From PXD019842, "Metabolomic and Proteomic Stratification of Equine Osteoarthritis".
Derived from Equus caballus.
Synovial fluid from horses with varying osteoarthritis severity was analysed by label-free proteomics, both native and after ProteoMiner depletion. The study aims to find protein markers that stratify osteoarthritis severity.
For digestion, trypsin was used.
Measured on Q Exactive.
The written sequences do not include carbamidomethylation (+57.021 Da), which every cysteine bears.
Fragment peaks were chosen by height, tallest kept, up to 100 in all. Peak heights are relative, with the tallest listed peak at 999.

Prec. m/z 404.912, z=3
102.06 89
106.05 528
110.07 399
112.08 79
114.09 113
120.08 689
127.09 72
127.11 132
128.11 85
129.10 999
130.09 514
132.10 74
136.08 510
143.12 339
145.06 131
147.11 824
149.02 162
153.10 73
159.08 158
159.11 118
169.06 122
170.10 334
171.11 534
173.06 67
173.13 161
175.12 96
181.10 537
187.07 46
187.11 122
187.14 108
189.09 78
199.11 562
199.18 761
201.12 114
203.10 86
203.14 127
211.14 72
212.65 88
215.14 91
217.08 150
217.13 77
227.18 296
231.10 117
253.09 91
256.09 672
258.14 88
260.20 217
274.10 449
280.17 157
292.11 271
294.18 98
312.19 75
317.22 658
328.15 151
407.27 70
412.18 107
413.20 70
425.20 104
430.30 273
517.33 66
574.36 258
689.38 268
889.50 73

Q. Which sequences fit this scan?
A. ILPTVDGSLGLK
How sure: near certain
Competing matches: none

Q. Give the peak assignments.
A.
y1-H2O+	129.10
y1-NH3+	130.09
y1+	147.11
y3++	159.11
a2+	199.18
b2+	227.18
GSL internal	258.14
y2+	260.20
LPT-H2O internal	294.18
LPT internal	312.19
y3+	317.22
b4-H2O+	407.27
PTVD internal	413.20
y4+	430.30
y5+	517.33
y6+	574.36
y7+	689.38
y9+	889.50

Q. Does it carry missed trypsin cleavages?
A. No missed cleavages.

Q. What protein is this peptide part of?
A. BPI fold containing family A member 2 (BPIFA2, F7DU87), residues 92 to 103 (shared; other genes: 1).

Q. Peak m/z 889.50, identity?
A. That peak, m/z 889.50, is y9+: the last 9 residues (TVDGSLGLK), charge 1+.